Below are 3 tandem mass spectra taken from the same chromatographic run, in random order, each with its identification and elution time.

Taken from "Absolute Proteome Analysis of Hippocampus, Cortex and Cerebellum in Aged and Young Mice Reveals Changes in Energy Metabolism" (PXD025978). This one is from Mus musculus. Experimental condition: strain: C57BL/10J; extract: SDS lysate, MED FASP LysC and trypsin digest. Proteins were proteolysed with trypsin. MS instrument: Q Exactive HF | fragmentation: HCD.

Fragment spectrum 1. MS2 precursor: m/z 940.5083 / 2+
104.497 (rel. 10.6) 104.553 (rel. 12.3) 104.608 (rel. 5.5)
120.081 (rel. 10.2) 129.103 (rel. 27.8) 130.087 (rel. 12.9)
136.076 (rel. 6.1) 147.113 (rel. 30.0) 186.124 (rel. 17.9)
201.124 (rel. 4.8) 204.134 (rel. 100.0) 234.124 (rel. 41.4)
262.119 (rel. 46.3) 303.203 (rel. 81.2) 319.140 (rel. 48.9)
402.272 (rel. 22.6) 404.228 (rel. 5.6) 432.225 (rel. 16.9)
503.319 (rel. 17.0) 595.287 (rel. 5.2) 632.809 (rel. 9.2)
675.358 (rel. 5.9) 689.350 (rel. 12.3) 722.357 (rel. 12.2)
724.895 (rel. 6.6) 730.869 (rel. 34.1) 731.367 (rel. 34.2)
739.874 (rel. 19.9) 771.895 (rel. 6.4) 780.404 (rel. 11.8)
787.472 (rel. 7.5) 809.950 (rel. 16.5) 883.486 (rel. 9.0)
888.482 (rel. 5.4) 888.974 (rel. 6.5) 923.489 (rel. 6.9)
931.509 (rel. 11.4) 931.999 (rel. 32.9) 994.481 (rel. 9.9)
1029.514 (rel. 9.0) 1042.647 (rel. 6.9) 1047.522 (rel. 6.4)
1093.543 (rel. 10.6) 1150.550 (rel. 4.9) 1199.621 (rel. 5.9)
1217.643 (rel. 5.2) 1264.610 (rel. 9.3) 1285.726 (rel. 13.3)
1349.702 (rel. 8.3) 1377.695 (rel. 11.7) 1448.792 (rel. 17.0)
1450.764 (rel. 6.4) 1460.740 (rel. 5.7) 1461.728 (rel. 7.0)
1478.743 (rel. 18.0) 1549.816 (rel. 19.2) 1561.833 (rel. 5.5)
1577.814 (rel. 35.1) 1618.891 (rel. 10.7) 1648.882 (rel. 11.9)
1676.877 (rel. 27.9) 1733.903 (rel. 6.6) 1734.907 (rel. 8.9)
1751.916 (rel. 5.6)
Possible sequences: {"NFGLYNERVGNLTVVGK": "secure, 99%"}
Fragment matches:
104.497 (rel. 10.6) [n/a] 104.553 (rel. 12.3) [n/a] 104.608 (rel. 5.5) [n/a]
120.081 (rel. 10.2) [F immonium] 129.103 (rel. 27.8) [y1-H2O] 130.087 (rel. 12.9) [y1-NH3]
136.076 (rel. 6.1) [Y immonium] 147.113 (rel. 30.0) [y1] 186.124 (rel. 17.9) [y2-H2O]
201.124 (rel. 4.8) [int. TV] 204.134 (rel. 100.0) [y2] 234.124 (rel. 41.4) [a2]
262.119 (rel. 46.3) [b2] 303.203 (rel. 81.2) [y3] 319.140 (rel. 48.9) [b3]
402.272 (rel. 22.6) [y4] 404.228 (rel. 5.6) [a4] 432.225 (rel. 16.9) [b4]
503.319 (rel. 17.0) [y5] 595.287 (rel. 5.2) [b5] 632.809 (rel. 9.2) [b11(2+)]
675.358 (rel. 5.9) [n/a] 689.350 (rel. 12.3) [b12(2+)] 722.357 (rel. 12.2) [n/a]
724.895 (rel. 6.6) [y13(2+)] 730.869 (rel. 34.1) [b13-H2O(2+)] 731.367 (rel. 34.2) [b13-NH3(2+)]
739.874 (rel. 19.9) [b13(2+)] 771.895 (rel. 6.4) [n/a] 780.404 (rel. 11.8) [b14-H2O(2+)]
787.472 (rel. 7.5) [y8] 809.950 (rel. 16.5) [y15(2+)] 883.486 (rel. 9.0) [y16(2+)]
888.482 (rel. 5.4) [n/a] 888.974 (rel. 6.5) [n/a] 923.489 (rel. 6.9) [n/a]
931.509 (rel. 11.4) [p-H2O(2+)] 931.999 (rel. 32.9) [p-NH3(2+)] 994.481 (rel. 9.9) [b8]
1029.514 (rel. 9.0) [n/a] 1042.647 (rel. 6.9) [y10] 1047.522 (rel. 6.4) [n/a]
1093.543 (rel. 10.6) [b9] 1150.550 (rel. 4.9) [n/a] 1199.621 (rel. 5.9) [n/a]
1217.643 (rel. 5.2) [n/a] 1264.610 (rel. 9.3) [b11] 1285.726 (rel. 13.3) [y12]
1349.702 (rel. 8.3) [a12] 1377.695 (rel. 11.7) [b12] 1448.792 (rel. 17.0) [y13]
1450.764 (rel. 6.4) [n/a] 1460.740 (rel. 5.7) [b13-H2O] 1461.728 (rel. 7.0) [n/a]
1478.743 (rel. 18.0) [b13] 1549.816 (rel. 19.2) [a14] 1561.833 (rel. 5.5) [n/a]
1577.814 (rel. 35.1) [b14] 1618.891 (rel. 10.7) [y15] 1648.882 (rel. 11.9) [a15]
1676.877 (rel. 27.9) [b15] 1733.903 (rel. 6.6) [b16] 1734.907 (rel. 8.9) [b16 isotope]
1751.916 (rel. 5.6) [n/a]
Eluted at 76.8 min

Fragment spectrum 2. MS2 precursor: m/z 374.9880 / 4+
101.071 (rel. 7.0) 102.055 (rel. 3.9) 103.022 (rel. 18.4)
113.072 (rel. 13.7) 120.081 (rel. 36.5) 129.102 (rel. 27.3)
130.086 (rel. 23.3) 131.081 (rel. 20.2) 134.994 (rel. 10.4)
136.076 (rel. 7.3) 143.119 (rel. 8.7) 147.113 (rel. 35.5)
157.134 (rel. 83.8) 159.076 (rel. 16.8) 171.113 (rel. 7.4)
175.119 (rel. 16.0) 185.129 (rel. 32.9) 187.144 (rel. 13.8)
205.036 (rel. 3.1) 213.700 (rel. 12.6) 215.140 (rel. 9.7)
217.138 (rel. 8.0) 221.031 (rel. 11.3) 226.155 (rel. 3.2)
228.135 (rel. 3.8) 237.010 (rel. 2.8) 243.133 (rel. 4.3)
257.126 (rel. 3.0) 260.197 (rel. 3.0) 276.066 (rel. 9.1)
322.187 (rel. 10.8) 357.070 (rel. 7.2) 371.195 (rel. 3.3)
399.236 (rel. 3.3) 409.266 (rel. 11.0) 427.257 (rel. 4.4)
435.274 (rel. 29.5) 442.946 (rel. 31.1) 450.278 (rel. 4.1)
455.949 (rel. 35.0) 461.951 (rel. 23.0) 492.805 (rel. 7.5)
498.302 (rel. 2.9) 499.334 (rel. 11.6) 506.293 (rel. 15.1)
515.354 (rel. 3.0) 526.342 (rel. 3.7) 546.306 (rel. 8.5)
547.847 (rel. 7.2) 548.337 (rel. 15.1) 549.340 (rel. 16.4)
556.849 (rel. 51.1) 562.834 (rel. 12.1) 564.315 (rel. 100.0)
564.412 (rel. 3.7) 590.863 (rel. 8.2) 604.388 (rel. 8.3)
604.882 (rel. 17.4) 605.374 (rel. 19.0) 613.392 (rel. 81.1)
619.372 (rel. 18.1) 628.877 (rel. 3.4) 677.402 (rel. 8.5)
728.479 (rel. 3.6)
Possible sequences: {"LGTIDRIAQRIIK": "secure, 99%"}
Fragment matches:
101.071 (rel. 7.0) [Q immonium] 102.055 (rel. 3.9) [n/a] 103.022 (rel. 18.4) [n/a]
113.072 (rel. 13.7) [n/a] 120.081 (rel. 36.5) [n/a] 129.102 (rel. 27.3) [y1-H2O]
130.086 (rel. 23.3) [y1-NH3] 131.081 (rel. 20.2) [n/a] 134.994 (rel. 10.4) [n/a]
136.076 (rel. 7.3) [n/a] 143.119 (rel. 8.7) [a2] 147.113 (rel. 35.5) [y1]
157.134 (rel. 83.8) [n/a] 159.076 (rel. 16.8) [n/a] 171.113 (rel. 7.4) [b2]
175.119 (rel. 16.0) [n/a] 185.129 (rel. 32.9) [n/a] 187.144 (rel. 13.8) [y3(2+)]
205.036 (rel. 3.1) [n/a] 213.700 (rel. 12.6) [n/a] 215.140 (rel. 9.7) [n/a]
217.138 (rel. 8.0) [n/a] 221.031 (rel. 11.3) [n/a] 226.155 (rel. 3.2) [n/a]
228.135 (rel. 3.8) [n/a] 237.010 (rel. 2.8) [n/a] 243.133 (rel. 4.3) [n/a]
257.126 (rel. 3.0) [n/a] 260.197 (rel. 3.0) [y2] 276.066 (rel. 9.1) [n/a]
322.187 (rel. 10.8) [n/a] 357.070 (rel. 7.2) [n/a] 371.195 (rel. 3.3) [n/a]
399.236 (rel. 3.3) [n/a] 409.266 (rel. 11.0) [y10(3+)] 427.257 (rel. 4.4) [n/a]
435.274 (rel. 29.5) [n/a] 442.946 (rel. 31.1) [y11(3+)] 450.278 (rel. 4.1) [n/a]
455.949 (rel. 35.0) [n/a] 461.951 (rel. 23.0) [y12(3+)] 492.805 (rel. 7.5) [n/a]
498.302 (rel. 2.9) [int. IDRI] 499.334 (rel. 11.6) [y8(2+)] 506.293 (rel. 15.1) [n/a]
515.354 (rel. 3.0) [n/a] 526.342 (rel. 3.7) [n/a] 546.306 (rel. 8.5) [n/a]
547.847 (rel. 7.2) [y9-H2O(2+)] 548.337 (rel. 15.1) [y9-NH3(2+)] 549.340 (rel. 16.4) [n/a]
556.849 (rel. 51.1) [y9(2+)] 562.834 (rel. 12.1) [b10(2+)] 564.315 (rel. 100.0) [n/a]
564.412 (rel. 3.7) [n/a] 590.863 (rel. 8.2) [n/a] 604.388 (rel. 8.3) [y10-H2O(2+)]
604.882 (rel. 17.4) [y10-NH3(2+)] 605.374 (rel. 19.0) [n/a] 613.392 (rel. 81.1) [y10(2+)]
619.372 (rel. 18.1) [b11(2+)] 628.877 (rel. 3.4) [n/a] 677.402 (rel. 8.5) [n/a]
728.479 (rel. 3.6) [y6]
Eluted at 66.4 min

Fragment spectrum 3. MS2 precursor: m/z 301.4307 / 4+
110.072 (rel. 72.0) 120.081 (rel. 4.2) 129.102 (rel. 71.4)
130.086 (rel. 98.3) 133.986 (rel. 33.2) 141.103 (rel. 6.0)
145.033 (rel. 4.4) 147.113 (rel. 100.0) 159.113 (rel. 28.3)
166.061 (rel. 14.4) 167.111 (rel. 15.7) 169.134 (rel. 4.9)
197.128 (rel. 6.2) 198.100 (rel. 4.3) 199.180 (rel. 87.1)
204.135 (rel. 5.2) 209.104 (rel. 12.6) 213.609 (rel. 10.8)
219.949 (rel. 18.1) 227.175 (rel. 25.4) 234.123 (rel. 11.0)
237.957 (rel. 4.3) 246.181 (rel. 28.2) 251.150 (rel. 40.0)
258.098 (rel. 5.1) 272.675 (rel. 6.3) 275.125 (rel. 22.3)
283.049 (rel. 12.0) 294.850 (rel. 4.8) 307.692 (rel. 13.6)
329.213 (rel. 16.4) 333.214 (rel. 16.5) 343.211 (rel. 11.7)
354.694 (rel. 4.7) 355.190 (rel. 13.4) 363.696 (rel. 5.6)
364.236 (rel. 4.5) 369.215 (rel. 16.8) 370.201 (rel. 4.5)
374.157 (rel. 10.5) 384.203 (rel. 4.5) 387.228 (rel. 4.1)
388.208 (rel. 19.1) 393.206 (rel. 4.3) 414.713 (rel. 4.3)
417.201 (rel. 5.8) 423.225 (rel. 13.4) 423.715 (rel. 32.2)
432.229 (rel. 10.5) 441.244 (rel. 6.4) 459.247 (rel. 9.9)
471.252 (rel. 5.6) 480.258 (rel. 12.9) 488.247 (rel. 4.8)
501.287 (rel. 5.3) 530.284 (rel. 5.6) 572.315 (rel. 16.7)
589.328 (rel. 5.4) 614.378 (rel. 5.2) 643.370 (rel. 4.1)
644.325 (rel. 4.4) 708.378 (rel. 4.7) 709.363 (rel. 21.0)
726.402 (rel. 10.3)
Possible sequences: {"ILLHHAANSVK": "secure, 99%"}
Fragment matches:
110.072 (rel. 72.0) [H immonium] 120.081 (rel. 4.2) [n/a] 129.102 (rel. 71.4) [y1-H2O]
130.086 (rel. 98.3) [y1-NH3] 133.986 (rel. 33.2) [n/a] 141.103 (rel. 6.0) [n/a]
145.033 (rel. 4.4) [n/a] 147.113 (rel. 100.0) [y1] 159.113 (rel. 28.3) [n/a]
166.061 (rel. 14.4) [n/a] 167.111 (rel. 15.7) [y3(2+)] 169.134 (rel. 4.9) [n/a]
197.128 (rel. 6.2) [n/a] 198.100 (rel. 4.3) [n/a] 199.180 (rel. 87.1) [a2]
204.135 (rel. 5.2) [n/a] 209.104 (rel. 12.6) [int. HA] 213.609 (rel. 10.8) [n/a]
219.949 (rel. 18.1) [n/a] 227.175 (rel. 25.4) [b2] 234.123 (rel. 11.0) [n/a]
237.957 (rel. 4.3) [n/a] 246.181 (rel. 28.2) [y2] 251.150 (rel. 40.0) [int. LH]
258.098 (rel. 5.1) [n/a] 272.675 (rel. 6.3) [n/a] 275.125 (rel. 22.3) [int. HH]
283.049 (rel. 12.0) [n/a] 294.850 (rel. 4.8) [n/a] 307.692 (rel. 13.6) [b5(2+)]
329.213 (rel. 16.4) [n/a] 333.214 (rel. 16.5) [y3] 343.211 (rel. 11.7) [b6(2+)]
354.694 (rel. 4.7) [y7-H2O(2+)] 355.190 (rel. 13.4) [y7-NH3(2+)] 363.696 (rel. 5.6) [y7(2+)]
364.236 (rel. 4.5) [int. LLH] 369.215 (rel. 16.8) [n/a] 370.201 (rel. 4.5) [n/a]
374.157 (rel. 10.5) [n/a] 384.203 (rel. 4.5) [n/a] 387.228 (rel. 4.1) [n/a]
388.208 (rel. 19.1) [int. LHH] 393.206 (rel. 4.3) [n/a] 414.713 (rel. 4.3) [n/a]
417.201 (rel. 5.8) [int. HHAA] 423.225 (rel. 13.4) [y8-H2O(2+)] 423.715 (rel. 32.2) [y8-NH3(2+)]
432.229 (rel. 10.5) [y8(2+)] 441.244 (rel. 6.4) [n/a] 459.247 (rel. 9.9) [int. LHHA]
471.252 (rel. 5.6) [n/a] 480.258 (rel. 12.9) [y9-NH3(2+)] 488.247 (rel. 4.8) [n/a]
501.287 (rel. 5.3) [n/a] 530.284 (rel. 5.6) [n/a] 572.315 (rel. 16.7) [n/a]
589.328 (rel. 5.4) [y6] 614.378 (rel. 5.2) [b5] 643.370 (rel. 4.1) [n/a]
644.325 (rel. 4.4) [n/a] 708.378 (rel. 4.7) [y7-H2O] 709.363 (rel. 21.0) [y7-NH3]
726.402 (rel. 10.3) [n/a]
Eluted at 21.4 min